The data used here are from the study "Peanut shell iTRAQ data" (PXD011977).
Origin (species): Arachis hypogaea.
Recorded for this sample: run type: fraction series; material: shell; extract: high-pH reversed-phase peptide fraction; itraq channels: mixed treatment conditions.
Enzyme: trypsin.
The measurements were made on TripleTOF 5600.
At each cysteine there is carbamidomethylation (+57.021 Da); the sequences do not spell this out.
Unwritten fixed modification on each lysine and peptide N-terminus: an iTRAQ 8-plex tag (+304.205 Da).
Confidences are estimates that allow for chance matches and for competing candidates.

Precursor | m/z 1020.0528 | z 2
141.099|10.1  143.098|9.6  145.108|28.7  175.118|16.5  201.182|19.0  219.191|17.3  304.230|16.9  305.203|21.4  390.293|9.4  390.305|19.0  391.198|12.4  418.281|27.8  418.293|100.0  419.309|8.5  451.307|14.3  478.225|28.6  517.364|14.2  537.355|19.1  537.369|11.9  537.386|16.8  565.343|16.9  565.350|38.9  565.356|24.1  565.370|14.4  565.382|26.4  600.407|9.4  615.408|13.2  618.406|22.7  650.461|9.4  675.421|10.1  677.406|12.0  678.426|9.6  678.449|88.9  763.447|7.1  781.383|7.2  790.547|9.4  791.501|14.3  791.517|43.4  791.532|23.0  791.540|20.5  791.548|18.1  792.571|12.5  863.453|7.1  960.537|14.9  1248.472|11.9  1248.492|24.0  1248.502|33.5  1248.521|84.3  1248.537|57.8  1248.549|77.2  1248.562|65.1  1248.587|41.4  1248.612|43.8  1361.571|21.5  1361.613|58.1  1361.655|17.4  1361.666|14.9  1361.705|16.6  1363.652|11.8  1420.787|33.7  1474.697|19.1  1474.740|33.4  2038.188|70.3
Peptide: LFILPNQQSSESSER - almost certain
Mods: only the fixed ones; Molecular formula: C81[13C]7H143N24[15N]O30; Precursor mass error: +13.4 ppm; Explained intensity: 29%; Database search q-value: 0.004; Neutral mass: 2038.091 Da
Matched peaks: 175.118 y1+, 390.305 a1+, 391.198 y3+, 418.293 b1+, 478.225 y4+, 537.369 a2+, 565.370 b2+, 650.461 a3+, 678.449 b3+, 791.532 b4+, 1248.549 y11+, 1361.613 y12+, 1474.697 y13+